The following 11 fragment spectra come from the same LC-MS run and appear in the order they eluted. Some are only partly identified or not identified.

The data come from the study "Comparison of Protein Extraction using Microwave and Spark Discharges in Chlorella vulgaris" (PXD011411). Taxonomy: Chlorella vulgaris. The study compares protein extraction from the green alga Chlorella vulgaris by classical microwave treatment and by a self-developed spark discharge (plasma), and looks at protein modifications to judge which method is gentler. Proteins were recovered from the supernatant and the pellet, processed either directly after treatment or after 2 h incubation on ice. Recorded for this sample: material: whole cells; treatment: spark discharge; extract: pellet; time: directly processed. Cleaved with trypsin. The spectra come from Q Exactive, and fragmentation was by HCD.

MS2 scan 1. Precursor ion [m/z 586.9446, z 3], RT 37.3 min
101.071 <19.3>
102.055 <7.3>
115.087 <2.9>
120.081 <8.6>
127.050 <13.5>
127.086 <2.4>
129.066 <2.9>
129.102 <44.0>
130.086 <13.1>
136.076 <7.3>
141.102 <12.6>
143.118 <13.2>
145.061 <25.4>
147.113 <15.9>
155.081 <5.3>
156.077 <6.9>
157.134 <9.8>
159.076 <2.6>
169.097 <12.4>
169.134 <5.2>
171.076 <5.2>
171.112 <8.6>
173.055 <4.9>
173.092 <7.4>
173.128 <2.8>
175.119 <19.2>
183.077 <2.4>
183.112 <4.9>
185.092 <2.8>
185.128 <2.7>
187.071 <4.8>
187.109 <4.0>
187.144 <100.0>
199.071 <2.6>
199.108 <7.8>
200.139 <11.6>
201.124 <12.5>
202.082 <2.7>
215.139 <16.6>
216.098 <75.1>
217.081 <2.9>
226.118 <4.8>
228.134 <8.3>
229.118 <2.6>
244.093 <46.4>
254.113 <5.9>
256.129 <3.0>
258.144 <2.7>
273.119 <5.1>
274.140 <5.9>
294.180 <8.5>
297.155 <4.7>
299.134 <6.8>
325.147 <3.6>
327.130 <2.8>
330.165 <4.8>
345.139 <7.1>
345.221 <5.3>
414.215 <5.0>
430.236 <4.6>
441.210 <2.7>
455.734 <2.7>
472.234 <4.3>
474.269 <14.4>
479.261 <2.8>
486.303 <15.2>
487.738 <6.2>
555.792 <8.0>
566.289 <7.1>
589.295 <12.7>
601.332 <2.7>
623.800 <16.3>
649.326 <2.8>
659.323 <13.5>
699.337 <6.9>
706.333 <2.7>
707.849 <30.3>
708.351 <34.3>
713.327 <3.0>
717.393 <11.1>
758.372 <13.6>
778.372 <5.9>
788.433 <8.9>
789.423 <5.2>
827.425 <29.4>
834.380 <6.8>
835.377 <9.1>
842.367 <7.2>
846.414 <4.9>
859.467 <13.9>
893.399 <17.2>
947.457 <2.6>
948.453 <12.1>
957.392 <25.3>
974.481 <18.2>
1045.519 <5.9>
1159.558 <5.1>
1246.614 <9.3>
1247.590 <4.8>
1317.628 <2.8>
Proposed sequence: (+57.02)-DATPASNADAAKDEAVR (likely); else D(+57.02)ATPASNADAAKDEAVR (long shot)
The peaks do not settle the modification site.
Peak assignments (best match): 216.098: a2, 244.093: b2, 708.351: y14(2+)+i, 707.849: y14(2+), 145.061: a1, 175.119: y1, 974.481: y9, 623.800: y12(2+), 474.269: y4, 859.467: y8, 758.372: y15(2+), 659.323: y13(2+), 589.295: y5, 717.393: y6, 1246.614: y12, 788.433: y7, 102.055: E immonium, 345.139: b3, 699.337: y14-17(2+), 1045.519: y10, 345.221: y3, 273.119: ASN internal, 1159.558: y11, 173.055: b1, 430.236: y8(2+), 472.234: y14(3+), 256.129: PAS internal, 327.130: b3-18, 1317.628: y13, 441.210: PASNA internal

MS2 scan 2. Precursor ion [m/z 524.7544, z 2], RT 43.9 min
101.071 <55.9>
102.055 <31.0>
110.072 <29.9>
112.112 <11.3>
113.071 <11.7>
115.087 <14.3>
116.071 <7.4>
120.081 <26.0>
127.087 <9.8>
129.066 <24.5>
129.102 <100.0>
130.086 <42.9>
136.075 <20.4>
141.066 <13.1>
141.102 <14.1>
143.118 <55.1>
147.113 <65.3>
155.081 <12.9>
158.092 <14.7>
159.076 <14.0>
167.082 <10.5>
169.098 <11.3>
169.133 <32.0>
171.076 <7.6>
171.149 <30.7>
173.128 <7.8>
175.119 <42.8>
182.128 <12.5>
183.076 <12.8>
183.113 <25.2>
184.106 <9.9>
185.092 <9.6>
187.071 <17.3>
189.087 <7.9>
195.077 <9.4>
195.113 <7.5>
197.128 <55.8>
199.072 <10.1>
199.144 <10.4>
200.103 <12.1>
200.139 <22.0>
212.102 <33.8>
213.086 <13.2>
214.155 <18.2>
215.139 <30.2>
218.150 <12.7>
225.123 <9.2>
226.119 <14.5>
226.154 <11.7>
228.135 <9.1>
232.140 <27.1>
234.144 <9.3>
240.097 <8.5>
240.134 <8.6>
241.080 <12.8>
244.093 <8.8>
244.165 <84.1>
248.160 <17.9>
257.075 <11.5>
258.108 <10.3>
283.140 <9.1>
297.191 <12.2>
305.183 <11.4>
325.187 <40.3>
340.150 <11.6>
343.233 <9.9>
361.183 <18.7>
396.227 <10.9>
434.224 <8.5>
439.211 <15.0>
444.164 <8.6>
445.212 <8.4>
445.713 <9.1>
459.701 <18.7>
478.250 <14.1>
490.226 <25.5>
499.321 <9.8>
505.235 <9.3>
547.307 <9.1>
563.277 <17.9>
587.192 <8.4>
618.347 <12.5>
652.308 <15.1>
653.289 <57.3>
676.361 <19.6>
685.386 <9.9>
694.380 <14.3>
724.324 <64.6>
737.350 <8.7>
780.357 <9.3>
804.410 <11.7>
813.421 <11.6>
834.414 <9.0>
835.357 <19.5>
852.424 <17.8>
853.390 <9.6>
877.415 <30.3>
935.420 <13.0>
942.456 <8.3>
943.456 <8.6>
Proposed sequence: (+26.02)-LGQAYEEGR (likely)
Peak assignments: 724.324: y6, 653.289: y5, 101.071: Q immonium, 197.128: b2, 175.119: y1, 325.187: b3, 169.133: a2, 102.055: E immonium, 232.140: y2, 490.226: y4, 136.075: Y immonium, 835.357: y7-17, 361.183: y3, 158.092: y1-17, 297.191: a3, 112.112: a1, 396.227: b4

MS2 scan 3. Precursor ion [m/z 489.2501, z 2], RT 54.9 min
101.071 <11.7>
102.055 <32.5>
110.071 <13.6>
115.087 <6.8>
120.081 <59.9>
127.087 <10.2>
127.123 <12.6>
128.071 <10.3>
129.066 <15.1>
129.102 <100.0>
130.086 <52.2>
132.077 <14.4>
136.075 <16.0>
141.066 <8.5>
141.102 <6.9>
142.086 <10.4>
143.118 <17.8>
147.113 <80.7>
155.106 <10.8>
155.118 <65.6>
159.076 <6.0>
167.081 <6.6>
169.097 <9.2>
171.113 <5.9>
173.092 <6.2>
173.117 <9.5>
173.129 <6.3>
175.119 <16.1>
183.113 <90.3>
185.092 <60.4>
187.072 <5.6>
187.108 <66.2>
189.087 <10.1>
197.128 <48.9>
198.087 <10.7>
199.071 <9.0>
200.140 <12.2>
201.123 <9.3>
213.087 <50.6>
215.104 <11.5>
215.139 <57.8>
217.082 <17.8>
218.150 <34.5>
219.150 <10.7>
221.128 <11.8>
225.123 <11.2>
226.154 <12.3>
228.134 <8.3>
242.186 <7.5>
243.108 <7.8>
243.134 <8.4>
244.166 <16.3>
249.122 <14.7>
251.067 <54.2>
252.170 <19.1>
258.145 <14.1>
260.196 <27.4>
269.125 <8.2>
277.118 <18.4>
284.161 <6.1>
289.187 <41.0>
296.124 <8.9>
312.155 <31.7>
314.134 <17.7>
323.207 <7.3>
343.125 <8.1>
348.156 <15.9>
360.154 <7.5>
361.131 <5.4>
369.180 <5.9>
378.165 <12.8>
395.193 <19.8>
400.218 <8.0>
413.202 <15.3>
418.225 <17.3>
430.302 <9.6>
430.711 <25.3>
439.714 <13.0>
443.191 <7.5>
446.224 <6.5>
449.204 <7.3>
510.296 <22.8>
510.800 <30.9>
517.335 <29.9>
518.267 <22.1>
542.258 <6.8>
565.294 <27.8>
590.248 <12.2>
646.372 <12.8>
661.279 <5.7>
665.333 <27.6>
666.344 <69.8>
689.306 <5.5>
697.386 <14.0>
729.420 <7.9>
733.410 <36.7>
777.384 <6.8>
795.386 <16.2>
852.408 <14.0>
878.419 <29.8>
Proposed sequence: (+26.02)-VGETFEAAK (very likely)
Peak assignments: 129.102: y1-18, 183.113: b2, 147.113: y1, 666.344: y6, 155.118: a2, 120.081: F immonium, 130.086: y1-17, 289.187: y3, 218.150: y2, 102.055: E immonium, 312.155: b3, 565.294: y5, 395.193: b4-18, 418.225: y4, 795.386: y7, 348.156: FEA internal, 413.202: b4, 852.408: y8, 378.165: ETF internal, 200.140: y2-18, 201.123: y2-17, 400.218: y4-18, 360.154: ETF-18 internal, 449.204: TFEA internal, 542.258: b5-18, 284.161: a3, 689.306: b6

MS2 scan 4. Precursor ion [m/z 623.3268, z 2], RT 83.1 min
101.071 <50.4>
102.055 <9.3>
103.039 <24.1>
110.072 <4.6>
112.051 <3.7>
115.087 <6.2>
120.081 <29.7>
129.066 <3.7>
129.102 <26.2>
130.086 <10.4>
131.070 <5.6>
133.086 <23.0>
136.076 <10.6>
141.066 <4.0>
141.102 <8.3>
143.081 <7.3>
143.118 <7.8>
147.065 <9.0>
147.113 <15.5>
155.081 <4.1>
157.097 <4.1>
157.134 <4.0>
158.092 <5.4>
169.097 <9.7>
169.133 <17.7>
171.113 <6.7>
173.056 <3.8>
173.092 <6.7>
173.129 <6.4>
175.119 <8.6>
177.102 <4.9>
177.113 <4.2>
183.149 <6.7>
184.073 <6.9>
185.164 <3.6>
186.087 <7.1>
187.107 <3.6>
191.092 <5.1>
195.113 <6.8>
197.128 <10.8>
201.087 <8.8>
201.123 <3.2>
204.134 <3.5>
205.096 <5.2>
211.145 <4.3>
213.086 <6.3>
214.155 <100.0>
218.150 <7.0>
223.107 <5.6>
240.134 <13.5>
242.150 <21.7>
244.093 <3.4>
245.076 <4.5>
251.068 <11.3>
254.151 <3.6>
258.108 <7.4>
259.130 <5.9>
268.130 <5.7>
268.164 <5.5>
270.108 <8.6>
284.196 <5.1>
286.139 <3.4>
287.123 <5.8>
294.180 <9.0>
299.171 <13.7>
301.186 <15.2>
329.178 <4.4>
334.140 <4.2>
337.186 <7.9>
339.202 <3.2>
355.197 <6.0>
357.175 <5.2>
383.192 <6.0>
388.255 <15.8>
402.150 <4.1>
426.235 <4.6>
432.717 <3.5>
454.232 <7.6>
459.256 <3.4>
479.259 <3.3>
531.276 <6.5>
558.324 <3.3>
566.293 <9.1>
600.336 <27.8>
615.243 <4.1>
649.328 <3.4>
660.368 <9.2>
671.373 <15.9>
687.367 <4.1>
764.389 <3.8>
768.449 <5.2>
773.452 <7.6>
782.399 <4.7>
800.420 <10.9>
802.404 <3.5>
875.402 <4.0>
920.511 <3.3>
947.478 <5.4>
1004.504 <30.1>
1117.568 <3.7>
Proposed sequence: (+57.02)-ALGFEAPDGLAK (very likely)
Peak assignments: 214.155: a2, 101.071: a1, 1004.504: y10, 120.081: F immonium, 600.336: y6, 129.102: y1-18, 242.150: b2, 671.373: y7, 388.255: y4, 147.113: y1, 299.171: b3, 800.420: y8, 130.086: y1-17, 102.055: E immonium, 270.108: PDG internal, 454.232: PDGLA internal, 218.150: y2, 383.192: PDGL internal, 947.478: y9, 357.175: DGLA internal, 782.399: y8-18, 334.140: GFE internal, 129.066: b1, 286.139: DGL internal, 201.123: y2-17

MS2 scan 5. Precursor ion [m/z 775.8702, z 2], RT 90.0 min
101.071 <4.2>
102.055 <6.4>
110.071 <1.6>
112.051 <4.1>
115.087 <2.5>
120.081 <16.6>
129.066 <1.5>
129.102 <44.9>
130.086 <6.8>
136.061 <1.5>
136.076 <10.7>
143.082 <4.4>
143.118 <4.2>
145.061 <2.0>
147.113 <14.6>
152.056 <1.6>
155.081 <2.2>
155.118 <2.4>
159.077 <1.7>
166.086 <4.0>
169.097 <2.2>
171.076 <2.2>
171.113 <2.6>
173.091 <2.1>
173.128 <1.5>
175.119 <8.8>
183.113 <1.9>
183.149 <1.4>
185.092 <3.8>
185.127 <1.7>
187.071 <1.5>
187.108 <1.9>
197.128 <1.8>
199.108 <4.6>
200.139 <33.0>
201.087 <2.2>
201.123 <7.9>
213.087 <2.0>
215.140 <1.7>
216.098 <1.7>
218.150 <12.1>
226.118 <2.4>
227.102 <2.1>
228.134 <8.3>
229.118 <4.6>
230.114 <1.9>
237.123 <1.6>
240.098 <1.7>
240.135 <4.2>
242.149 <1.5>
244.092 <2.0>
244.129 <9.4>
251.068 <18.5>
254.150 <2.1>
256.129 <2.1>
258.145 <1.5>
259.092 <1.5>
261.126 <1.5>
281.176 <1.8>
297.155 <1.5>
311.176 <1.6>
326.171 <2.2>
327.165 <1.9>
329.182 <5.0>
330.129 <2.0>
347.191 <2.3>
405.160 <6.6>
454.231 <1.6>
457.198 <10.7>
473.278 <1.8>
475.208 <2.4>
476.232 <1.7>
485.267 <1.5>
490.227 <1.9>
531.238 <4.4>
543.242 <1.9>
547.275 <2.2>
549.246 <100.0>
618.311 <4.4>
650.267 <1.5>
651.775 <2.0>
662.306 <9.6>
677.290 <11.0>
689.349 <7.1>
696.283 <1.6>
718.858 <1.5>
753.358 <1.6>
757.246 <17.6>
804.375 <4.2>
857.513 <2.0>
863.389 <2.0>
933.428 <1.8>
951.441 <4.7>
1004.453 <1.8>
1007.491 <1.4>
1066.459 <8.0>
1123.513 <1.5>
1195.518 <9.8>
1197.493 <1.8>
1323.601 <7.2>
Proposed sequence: (+57.02)-GLKEDFDAAAEEAK (very likely)
Peak assignments: 129.102: y1-18, 200.139: a2, 120.081: F immonium, 147.113: y1, 218.150: y2, 1195.518: y11, 662.306: y12(2+), 228.134: b2, 1066.459: y10, 201.123: y2-17, 1323.601: y12, 689.349: y7, 130.086: y1-17, 102.055: E immonium, 329.182: y3-18, 951.441: y9, 618.311: y6, 804.375: y8, 347.191: y3, 547.275: y5, 330.129: AEE internal, 1004.453: b9, 933.428: b8, 476.232: y4, 485.267: b4, 718.858: y13(2+)

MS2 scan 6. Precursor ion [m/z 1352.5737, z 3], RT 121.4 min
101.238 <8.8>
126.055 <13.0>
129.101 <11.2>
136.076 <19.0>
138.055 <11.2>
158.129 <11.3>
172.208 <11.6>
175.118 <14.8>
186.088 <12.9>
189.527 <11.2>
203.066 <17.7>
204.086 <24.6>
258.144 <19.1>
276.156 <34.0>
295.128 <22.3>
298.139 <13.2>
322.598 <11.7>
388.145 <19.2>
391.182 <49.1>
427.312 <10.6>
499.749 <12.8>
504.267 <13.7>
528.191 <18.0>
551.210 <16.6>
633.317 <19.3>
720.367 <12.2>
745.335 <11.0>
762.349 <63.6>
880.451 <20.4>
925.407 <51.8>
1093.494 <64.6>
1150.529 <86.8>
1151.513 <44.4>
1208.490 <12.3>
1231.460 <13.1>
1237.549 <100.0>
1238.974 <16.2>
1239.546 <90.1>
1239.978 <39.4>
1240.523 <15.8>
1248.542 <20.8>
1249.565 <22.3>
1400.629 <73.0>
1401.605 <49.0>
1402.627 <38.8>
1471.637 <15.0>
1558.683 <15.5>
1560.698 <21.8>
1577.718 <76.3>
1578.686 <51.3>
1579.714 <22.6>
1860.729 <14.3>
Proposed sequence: SDGQYFSVQHVSLEPAEDDM(+15.99)EDSAYSGPAYEELDEK selected as M+2 (very likely)
Peak assignments: 1237.549: y11, 1150.529: y10, 1577.718: b14, 1400.629: y12, 1093.494: y9, 762.349: y6, 925.407: y7, 391.182: y3, 1239.978: b22-17(2+), 276.156: y2, 1560.698: b14-17, 1248.542: b11, 633.317: y5, 388.145: b4, 258.144: y2-18, 136.076: Y immonium, 528.191: PAEDD internal, 203.066: b2, 551.210: b5, 1238.974: y22(2+), 1558.683: y14, 1471.637: y13, 504.267: y4, 298.139: EPA internal, 186.088: GQ internal, 129.101: y1-18, 745.335: y6-17

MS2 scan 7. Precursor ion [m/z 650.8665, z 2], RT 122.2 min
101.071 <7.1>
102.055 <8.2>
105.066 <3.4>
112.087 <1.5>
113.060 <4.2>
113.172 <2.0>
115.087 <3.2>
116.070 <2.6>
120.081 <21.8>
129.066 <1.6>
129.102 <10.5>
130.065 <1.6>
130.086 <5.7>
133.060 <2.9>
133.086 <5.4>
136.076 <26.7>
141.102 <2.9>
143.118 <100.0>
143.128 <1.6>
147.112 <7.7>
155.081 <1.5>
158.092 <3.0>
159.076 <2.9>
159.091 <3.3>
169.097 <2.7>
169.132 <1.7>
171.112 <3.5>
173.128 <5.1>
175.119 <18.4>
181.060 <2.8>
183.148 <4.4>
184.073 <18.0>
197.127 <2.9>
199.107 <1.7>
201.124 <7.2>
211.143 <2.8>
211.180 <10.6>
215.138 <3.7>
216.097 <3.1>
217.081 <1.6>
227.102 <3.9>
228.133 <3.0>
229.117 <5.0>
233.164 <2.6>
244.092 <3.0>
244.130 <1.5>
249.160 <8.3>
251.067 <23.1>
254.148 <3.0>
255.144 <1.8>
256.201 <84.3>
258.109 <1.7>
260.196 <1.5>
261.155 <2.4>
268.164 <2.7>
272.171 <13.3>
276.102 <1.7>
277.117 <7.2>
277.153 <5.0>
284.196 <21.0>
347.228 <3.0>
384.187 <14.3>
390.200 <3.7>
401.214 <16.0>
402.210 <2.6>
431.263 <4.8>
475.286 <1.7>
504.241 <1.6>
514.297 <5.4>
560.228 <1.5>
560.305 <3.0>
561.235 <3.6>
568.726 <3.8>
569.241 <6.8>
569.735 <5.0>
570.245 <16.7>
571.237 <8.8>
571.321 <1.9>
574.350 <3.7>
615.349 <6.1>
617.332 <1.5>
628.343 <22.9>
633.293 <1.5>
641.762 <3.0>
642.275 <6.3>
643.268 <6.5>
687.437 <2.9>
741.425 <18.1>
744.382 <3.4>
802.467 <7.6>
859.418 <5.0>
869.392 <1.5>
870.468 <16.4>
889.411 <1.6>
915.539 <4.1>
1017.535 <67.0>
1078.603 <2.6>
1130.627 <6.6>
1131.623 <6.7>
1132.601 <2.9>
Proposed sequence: (+57.02)-LIFELGGIPER (very likely)
Peak assignments: 143.118: a1, 256.201: a2, 1017.535: y9, 628.343: y6, 120.081: F immonium, 284.196: b2, 175.119: y1, 741.425: y7, 870.468: y8, 401.214: y3, 384.187: y3-17, 102.055: E immonium, 277.117: FE internal, 1131.623: y10+i, 1130.627: y10, 514.297: y4, 277.153: y5-18(2+), 431.263: b3, 183.148: IP-28 internal, 227.102: PE internal, 390.200: IFE internal, 171.112: b1, 158.092: y1-17, 560.305: b4, 228.133: LGG internal, 211.143: IP internal, 268.164: GIP internal, 571.321: y5, 199.107: PE-28 internal, 112.087: R-17 immonium

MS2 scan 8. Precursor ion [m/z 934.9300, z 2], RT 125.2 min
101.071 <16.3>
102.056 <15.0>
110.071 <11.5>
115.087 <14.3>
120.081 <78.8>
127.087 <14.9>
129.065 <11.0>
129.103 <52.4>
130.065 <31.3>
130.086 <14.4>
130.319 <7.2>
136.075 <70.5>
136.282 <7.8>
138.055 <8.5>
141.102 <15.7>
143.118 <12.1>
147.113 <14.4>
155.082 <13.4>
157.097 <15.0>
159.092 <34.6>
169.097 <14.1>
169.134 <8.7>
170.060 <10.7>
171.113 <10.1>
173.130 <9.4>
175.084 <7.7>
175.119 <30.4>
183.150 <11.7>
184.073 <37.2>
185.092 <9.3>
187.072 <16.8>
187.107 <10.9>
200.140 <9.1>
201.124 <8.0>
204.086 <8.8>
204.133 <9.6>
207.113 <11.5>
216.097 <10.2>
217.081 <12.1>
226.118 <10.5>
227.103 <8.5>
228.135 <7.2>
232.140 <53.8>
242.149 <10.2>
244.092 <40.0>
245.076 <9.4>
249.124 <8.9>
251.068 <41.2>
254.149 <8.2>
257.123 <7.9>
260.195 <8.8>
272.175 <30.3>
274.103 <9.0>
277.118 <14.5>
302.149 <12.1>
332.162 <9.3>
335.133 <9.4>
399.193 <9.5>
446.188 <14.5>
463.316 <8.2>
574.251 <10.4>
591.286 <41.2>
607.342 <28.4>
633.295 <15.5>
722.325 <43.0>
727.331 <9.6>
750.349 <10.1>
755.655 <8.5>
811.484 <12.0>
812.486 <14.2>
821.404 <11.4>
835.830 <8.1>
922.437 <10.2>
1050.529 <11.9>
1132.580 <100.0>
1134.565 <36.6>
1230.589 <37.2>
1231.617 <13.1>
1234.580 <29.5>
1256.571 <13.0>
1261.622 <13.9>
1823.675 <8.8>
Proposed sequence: SEGGEFEPLTVMPFDGR selected as M+1 (near certain)
Peak assignments: 1132.580: y10, 120.081: F immonium, 232.140: y2, 722.325: y6, 591.286: y5, 244.092: EGG internal, 175.119: y1, 102.056: E immonium, 1261.622: y11, 217.081: b2, 922.437: y8, 332.162: TVM internal, 274.103: b3

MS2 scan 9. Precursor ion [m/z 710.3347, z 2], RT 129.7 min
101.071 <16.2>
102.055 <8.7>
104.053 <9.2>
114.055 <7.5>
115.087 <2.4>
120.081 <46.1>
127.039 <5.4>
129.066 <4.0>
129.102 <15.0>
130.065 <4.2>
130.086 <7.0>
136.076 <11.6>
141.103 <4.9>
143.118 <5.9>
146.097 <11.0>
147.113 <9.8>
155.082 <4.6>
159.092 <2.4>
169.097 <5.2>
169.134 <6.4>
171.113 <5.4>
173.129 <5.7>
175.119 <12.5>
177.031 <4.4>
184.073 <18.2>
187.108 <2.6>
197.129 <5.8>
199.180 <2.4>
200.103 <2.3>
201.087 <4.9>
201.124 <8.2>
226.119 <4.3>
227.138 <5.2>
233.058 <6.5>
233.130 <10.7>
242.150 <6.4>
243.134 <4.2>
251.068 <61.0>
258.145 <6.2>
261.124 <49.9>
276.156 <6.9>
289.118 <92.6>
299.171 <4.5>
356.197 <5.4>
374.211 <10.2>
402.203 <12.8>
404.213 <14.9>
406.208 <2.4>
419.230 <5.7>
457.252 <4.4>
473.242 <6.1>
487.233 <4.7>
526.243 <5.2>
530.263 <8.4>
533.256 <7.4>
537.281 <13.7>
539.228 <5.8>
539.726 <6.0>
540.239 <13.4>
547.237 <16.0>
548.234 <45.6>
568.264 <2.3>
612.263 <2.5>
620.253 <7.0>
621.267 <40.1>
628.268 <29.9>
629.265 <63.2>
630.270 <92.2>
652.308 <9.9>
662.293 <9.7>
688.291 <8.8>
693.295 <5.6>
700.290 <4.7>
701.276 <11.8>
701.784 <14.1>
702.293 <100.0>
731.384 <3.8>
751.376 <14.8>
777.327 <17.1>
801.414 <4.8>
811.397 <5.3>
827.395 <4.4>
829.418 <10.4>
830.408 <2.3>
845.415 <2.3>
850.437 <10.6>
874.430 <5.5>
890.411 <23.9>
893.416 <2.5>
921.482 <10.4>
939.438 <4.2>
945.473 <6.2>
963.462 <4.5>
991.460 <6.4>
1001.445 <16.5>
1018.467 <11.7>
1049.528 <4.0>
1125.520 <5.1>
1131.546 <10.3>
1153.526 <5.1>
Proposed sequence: (+26.02)-FDIQLDEEGAEK (very likely)
Peak assignments: 289.118: b2, 261.124: a2, 120.081: F immonium, 890.411: y8, 777.327: y7, 1001.445: y9-17, 101.071: Q immonium, 129.102: y1-18, 404.213: y4, 402.203: b3, 1018.467: y9, 146.097: a1, 1131.546: y10, 374.211: a3, 147.113: y1, 662.293: y6, 102.055: E immonium, 530.263: b4, 533.256: y5, 130.086: y1-17, 276.156: y2, 258.145: y2-18

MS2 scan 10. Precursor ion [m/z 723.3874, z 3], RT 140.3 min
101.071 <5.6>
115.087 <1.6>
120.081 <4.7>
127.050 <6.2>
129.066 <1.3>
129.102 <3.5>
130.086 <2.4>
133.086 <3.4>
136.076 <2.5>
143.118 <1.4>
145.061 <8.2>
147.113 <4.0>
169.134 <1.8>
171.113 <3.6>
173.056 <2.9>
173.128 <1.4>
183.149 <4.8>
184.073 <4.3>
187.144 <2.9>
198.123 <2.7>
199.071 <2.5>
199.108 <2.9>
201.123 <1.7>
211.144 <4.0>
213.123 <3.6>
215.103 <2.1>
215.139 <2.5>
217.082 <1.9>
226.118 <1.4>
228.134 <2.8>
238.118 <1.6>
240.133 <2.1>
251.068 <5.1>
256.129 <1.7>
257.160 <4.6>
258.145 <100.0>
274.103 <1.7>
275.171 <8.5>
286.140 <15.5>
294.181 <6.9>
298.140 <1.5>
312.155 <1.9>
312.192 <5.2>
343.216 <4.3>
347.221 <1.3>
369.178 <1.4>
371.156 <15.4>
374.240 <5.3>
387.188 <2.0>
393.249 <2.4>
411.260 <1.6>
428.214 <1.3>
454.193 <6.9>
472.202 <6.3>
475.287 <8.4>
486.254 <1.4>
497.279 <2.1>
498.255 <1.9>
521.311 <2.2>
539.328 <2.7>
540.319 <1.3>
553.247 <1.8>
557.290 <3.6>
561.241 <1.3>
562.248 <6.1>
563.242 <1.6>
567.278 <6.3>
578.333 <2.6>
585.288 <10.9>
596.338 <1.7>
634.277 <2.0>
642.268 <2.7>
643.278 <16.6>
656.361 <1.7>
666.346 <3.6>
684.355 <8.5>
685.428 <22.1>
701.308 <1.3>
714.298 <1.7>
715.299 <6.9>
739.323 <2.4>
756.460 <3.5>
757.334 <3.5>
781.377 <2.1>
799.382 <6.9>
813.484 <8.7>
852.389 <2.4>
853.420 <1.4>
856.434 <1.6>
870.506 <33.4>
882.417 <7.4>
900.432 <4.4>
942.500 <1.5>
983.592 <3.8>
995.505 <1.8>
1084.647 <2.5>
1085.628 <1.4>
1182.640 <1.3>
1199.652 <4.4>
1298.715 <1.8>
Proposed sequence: (+57.02)-DLPTGDTLVDTLGGAPLTVQK (very likely)
Peak assignments: 258.145: a2, 870.506: y9, 685.428: y6, 286.140: b2, 371.156: PTGD internal, 585.288: PTGDTL internal, 813.484: y8, 275.171: y2, 475.287: y4, 145.061: a1, 294.181: LPT-18 internal, 472.202: PTGDT internal, 101.071: Q immonium, 374.240: y3, 312.192: LPT internal, 183.149: LP-28 internal, 257.160: y2-18, 1199.652: y12, 343.216: y6(2+), 147.113: y1, 211.144: LP internal, 983.592: y10, 171.113: LG internal, 757.334: b7, 756.460: y7, 129.102: y1-18, 199.108: PT internal, 173.056: b1, 187.144: TL-28 internal, 228.134: VQ internal, 199.071: DT-18 internal, 215.139: TL internal, 1084.647: y11, 130.086: y1-17, 739.323: b7-18, 215.103: VD internal, 387.188: GDTL internal, 217.082: DT internal, 256.129: PTG internal, 201.123: TV internal, 274.103: TGD internal, 238.118: PTG-18 internal, 411.260: PLTV internal, 143.118: LG-28 internal, 226.118: GAP internal, 173.128: TV-28 internal, 1182.640: y12-17, 129.066: GA internal

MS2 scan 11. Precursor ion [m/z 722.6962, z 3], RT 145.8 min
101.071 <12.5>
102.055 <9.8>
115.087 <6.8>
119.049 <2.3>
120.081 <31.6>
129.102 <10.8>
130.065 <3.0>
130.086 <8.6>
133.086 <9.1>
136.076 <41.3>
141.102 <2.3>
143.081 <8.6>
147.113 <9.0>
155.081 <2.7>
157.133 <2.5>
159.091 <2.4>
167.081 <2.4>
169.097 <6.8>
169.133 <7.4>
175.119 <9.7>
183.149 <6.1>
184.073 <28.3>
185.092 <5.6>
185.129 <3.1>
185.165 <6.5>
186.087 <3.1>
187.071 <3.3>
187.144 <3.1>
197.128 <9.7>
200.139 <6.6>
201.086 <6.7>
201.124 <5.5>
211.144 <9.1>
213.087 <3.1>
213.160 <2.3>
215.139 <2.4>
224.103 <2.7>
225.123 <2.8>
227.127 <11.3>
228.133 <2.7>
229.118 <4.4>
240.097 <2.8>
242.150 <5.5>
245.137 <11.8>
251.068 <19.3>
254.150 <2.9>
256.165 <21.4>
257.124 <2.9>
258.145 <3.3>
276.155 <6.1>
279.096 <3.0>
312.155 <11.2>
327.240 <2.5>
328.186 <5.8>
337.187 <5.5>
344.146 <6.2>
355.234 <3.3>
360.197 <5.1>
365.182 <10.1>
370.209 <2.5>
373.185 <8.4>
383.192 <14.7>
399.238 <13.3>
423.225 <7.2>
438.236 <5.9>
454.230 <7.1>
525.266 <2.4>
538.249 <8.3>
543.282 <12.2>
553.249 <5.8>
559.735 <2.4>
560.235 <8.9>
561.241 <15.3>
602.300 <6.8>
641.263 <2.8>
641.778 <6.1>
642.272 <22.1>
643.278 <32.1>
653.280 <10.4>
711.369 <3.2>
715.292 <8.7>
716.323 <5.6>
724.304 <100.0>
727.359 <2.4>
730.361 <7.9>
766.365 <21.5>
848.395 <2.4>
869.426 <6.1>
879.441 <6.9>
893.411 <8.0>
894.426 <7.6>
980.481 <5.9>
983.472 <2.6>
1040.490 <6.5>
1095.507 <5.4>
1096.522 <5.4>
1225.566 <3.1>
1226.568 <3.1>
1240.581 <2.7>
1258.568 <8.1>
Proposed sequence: AALVDPSGPVYDTLLDDFEK selected as M+1 (near certain)
Peak assignments: 136.076: Y immonium, 120.081: F immonium, 766.365: y6, 256.165: b3, 312.155: VDP internal, 129.102: y1-18, 653.280: y5, 102.055: E immonium, 147.113: y1, 130.086: y1-17, 143.081: b2, 538.249: y4, 1258.568: y10, 423.225: y3, 879.441: y7, 115.087: a2, 344.146: LDD internal, 276.155: y2, 438.236: PSGPV internal, 980.481: y8, 328.186: LVD internal, 1095.507: y9, 258.145: y2-18, 355.234: b4, 711.369: b8, 254.150: GPV internal, 1240.581: y10-18, 327.240: a4, 848.395: y15(2+)